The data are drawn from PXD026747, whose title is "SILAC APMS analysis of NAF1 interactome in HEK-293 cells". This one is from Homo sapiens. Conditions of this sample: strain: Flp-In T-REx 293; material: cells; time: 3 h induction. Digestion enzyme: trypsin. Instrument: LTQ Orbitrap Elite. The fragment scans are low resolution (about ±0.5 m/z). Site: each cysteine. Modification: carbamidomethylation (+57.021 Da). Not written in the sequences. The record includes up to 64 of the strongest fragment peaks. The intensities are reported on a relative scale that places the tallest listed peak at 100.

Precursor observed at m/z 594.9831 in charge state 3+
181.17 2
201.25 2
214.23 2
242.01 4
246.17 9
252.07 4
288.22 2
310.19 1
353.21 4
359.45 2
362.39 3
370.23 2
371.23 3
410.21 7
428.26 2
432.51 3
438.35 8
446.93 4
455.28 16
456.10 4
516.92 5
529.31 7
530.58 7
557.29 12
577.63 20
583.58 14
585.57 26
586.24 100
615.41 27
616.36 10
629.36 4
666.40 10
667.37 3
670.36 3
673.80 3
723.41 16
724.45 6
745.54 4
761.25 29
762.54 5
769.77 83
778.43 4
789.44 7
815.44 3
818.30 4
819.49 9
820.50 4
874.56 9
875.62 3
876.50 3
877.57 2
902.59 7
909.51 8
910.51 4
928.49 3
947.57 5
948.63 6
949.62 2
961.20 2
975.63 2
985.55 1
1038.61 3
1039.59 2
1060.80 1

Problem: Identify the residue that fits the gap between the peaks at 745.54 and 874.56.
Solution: Observed difference: 129.02. Matching residue: glutamate (E). Residue mass: 129.04.

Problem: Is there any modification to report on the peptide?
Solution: Yes, the following: a SILAC label on K2 and a heavy SILAC label on R15.

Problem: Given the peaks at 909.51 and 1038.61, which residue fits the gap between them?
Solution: The two peaks differ by 129.10; this matches glutamate (E), residue mass 129.04.

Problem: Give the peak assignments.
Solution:
  181.17 y1
  246.17 b2
  438.35 y3
  455.28 y7++
  557.29 y14+++
  615.41 b6-NH3
  666.40 y5
  667.37 y5 M+1
  723.41 y6
  724.45 y6 M+1
  745.54 b7
  769.77 y13++
  874.56 b8
  875.62 b8 M+1
  909.51 y7
  910.51 y7 M+1
  1038.61 y8
  1039.59 y8 M+1

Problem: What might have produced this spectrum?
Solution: LK[Label:2H(4)]PGTMIEWGNNWAR[Label:13C(6)] - confident, 99%